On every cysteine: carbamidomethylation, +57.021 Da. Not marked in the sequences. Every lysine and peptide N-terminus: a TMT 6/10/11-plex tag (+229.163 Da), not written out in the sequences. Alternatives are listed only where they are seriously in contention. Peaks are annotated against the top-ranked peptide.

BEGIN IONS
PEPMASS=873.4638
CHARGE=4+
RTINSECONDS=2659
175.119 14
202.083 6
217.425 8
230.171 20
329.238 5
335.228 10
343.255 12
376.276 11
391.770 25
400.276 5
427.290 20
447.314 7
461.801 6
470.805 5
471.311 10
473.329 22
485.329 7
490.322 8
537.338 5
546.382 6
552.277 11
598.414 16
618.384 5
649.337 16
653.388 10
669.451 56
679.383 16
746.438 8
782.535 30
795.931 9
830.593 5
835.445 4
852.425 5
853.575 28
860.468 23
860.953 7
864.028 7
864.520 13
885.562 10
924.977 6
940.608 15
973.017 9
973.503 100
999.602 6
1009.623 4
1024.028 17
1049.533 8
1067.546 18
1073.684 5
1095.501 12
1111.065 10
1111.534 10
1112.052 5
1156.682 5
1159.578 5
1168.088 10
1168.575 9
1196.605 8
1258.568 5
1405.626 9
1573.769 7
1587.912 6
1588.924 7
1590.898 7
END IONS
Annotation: 202.083 NS internal, 230.171 whole tag, 343.255 b(1), 376.276 y(1), 471.311 y(4)-H2O²⁺, 473.329 y(2), 485.329 b(3), 537.338 y(5)²⁺, 598.414 b(4), 649.337 y(12)³⁺, 669.451 b(5), 782.535 b(6), 795.931 y(9)²⁺, 830.593 y(3), 853.575 b(7), 924.977 y(11)²⁺, 940.608 b(8), 973.503 y(12)²⁺, 1009.623 b(9)-H2O, 1024.028 y(13)²⁺, 1067.546 y(14)²⁺, 1073.684 y(5), 1111.065 y(15)²⁺, 1156.682 b(10), 1159.578 y(16)-NH3²⁺, 1168.088 y(16)²⁺
Proposed peptide: LAALALASSENSSTPEECEEVNEKPK
Probability: 99%
Elemental formula: C140[13C]12H251N34[15N]3O53S
Monoisotopic mass: 3489.8117 Da
Error: +4.1 ppm
Explained intensity: 56%
Cleavages seen: 18 of 25
Likely interfering peptide: IFYPETTDVYDR/2 at m/z 874.44, with 175.119 y(1), 490.322 b(2), 552.277 y(4), 653.388 b(3), 1095.501 y(9), 1196.605 b(8), 1258.568 y(10), 1405.626 y(11), 1573.769 b(11)

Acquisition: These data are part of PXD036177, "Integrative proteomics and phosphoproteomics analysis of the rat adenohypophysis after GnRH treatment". Sample origin: Rattus norvegicus. The sample: material: adenohypophysis; multiplexed conditions: negative control and GnRH (gonadorelin) treated. Protease: trypsin. The spectra come from Q Exactive HF, and fragmentation was by HCD.